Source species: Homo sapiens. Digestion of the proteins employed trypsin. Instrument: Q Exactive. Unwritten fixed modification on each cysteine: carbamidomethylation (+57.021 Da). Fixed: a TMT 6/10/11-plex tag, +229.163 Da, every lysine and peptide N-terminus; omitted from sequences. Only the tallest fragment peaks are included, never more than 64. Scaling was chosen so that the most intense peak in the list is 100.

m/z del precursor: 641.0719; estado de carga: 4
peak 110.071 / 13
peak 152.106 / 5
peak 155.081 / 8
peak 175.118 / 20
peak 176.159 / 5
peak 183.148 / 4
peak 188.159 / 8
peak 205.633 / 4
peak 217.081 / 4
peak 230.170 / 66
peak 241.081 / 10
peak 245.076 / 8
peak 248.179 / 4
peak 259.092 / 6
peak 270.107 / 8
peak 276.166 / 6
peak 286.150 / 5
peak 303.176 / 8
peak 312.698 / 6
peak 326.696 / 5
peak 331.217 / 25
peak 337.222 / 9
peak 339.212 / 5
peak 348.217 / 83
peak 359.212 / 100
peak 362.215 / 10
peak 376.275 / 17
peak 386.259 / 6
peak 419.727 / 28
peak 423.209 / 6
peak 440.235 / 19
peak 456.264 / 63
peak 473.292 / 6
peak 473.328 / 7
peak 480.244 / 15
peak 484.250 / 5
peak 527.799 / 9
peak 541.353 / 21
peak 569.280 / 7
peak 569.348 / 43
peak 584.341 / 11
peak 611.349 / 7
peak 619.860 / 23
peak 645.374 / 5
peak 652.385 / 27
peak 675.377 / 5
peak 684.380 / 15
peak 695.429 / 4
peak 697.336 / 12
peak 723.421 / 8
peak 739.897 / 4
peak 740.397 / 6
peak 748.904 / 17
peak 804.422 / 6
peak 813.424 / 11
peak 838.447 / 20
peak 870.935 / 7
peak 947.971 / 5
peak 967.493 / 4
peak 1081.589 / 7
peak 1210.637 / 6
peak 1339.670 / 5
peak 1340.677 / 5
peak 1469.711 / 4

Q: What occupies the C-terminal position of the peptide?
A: That is arginine (R).

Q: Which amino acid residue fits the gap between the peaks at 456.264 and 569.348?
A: The residue mass of leucine or isoleucine (L/I) is 113.084, which matches the gap of 113.084.

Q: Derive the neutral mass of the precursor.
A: 2560.258 Da, where the mass equals 4 times (m/z − 1.00728).

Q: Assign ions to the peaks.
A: y1 +R (175.118), y2 +Q (303.176), y3 +H (440.235), y4 +E (569.280), y5 +Q (697.336), y6++ +K (527.799), y7++ +L (584.341), y8++ +A (619.860), y9++ +E (684.380), y10++ +E (748.904), y11++ +E (813.424), y12++ +D (870.935), b1 +E (359.212), b2 +P (456.264), b3 +L (569.348), y2-NH3 (286.150), y3-NH3 (423.209), y8-NH3++ (611.349), y9-H2O++ (675.377), y10-H2O++ (739.897), y11-H2O++ (804.422), y14-H3PO4++ (947.971), b4-H3PO4 (652.385), b5-H3PO4 (723.421), b6-H3PO4 (838.447), b7-H3PO4 (967.493), a1 (331.217), a3 (541.353), int. DE-CO (217.081), int. EE-H2O (241.081), int. DE (245.076), int. EE (259.092), imm. H (110.071), cleaved tag (230.170), y10-H2O++ iso1 (740.397)

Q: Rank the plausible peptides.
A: EPLT[+79.9663]ADEEEALKQEHQR
Probability correct: 99%

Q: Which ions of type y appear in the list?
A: y1, y2, y3, y4, y5, y6, y7, y8, y9, y10, y11 and y12.

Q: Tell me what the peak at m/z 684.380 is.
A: The peak at m/z 684.380 comes from y9++, that is, the last 9 residues (EALKQEHQR), charge 2+.

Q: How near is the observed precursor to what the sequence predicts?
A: The theoretical m/z is 641.0717, which gives an error of +0.3 ppm.

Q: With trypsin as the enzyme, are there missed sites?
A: The missed-cleavage count is 1, with no cut after K12.